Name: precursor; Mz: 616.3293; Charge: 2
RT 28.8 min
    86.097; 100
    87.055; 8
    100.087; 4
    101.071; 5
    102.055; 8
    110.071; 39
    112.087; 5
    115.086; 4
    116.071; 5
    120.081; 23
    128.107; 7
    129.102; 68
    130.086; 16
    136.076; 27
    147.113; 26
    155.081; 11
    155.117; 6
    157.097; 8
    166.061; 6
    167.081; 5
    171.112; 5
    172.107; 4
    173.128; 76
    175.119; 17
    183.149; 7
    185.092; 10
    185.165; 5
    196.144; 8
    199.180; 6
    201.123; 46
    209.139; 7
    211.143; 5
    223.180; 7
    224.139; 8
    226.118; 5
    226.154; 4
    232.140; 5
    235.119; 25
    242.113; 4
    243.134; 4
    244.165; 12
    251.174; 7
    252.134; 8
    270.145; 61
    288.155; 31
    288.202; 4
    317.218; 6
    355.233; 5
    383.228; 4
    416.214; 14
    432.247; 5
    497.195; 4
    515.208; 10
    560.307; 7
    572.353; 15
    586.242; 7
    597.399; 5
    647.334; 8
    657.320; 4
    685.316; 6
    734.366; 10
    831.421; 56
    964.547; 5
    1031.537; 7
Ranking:
1. SLSLPSSGADAVK (very strong, 99%)
Mods: none | Formula: C52H90N14O20 | Calculated mass: 1230.6456 Da | Measured neutral mass: 1230.644 Da | Residues the ladder does not order: S1-L2, G8-A9, A11-V12
Peak assignments:
86.097 → imm L/I
129.102 → y1-H2O
130.086 → y1-NH3
147.113 → y1
157.097 → PS-CO internal
167.081 → PS-H2O internal
171.112 → AV internal
173.128 → a2
183.149 → LP-CO internal
185.092 → PS internal
201.123 → b2
211.143 → LP internal
270.145 → b3-H2O
288.155 → b3
317.218 → y3
383.228 → b4-H2O
416.214 → y9²⁺
432.247 → y4
515.208 → PSSGAD internal
560.307 → y6
647.334 → y7
734.366 → y8
831.421 → y9
1031.537 → y11

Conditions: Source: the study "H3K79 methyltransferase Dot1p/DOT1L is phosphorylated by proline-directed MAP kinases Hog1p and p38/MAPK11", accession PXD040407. The sample material stems from Saccharomyces cerevisiae. Sample details: material: purified Dot1p protein (gel band). Protease for the digest: trypsin. Acquired on Q Exactive HF.